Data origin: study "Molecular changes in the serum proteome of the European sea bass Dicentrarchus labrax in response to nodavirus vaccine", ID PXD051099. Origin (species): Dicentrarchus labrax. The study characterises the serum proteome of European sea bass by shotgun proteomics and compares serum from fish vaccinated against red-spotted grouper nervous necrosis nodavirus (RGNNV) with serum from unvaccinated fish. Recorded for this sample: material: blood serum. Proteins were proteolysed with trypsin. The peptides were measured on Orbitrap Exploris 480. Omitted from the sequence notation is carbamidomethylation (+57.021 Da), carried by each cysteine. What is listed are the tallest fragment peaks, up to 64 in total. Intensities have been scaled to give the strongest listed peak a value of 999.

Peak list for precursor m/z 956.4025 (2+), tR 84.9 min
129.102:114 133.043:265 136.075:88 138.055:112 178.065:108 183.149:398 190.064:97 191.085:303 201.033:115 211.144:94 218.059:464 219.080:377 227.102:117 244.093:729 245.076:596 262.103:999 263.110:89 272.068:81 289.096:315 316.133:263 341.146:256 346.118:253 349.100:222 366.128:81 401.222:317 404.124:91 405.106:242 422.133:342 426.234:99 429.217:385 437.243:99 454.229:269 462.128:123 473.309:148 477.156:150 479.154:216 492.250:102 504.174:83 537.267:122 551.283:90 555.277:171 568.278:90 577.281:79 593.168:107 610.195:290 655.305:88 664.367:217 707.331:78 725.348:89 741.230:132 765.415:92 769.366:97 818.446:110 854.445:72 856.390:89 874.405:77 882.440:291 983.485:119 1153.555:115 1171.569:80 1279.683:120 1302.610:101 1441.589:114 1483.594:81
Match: M[Oxidation]APLPENITSTMMGCQD - 0.99
Modifications: oxidation on M1; Formula: C76H126N20O29S4; Calculated mass: 1910.7882 Da; Error: +1.2 ppm; Explained intensity: 82%; Precursor neutral mass: 1910.790 Da
Assignments: 133.043 [imm C(cam)], 183.149 [internal PL-28], 190.064 [internal GC-28], 191.085 [a2], 211.144 [internal PL], 218.059 [internal GC], 219.080 [b2], 227.102 [internal PE], 244.093 [y2-18], 245.076 [y2-17], 262.103 [y2], 289.096 [internal CQ], 316.133 [b3], 341.146 [internal PEN], 346.118 [internal GCQ], 349.100 [internal MGC], 401.222 [a4], 404.124 [y3-18], 405.106 [y3-17], 422.133 [y3], 429.217 [b4], 454.229 [internal LPEN], 462.128 [y4-17], 477.156 [internal MGCQ], 479.154 [y4], 551.283 [internal PLPEN], 555.277 [internal PENIT], 593.168 [y5-17], 610.195 [y5], 655.305 [b6], 664.367 [internal PLPENI], 741.230 [y6], 769.366 [b7], 818.446 [b8-64], 854.445 [a8], 882.440 [b8], 983.485 [b9], 1153.555 [b11-18], 1171.569 [b11], 1302.610 [b12], 1483.594 [y13]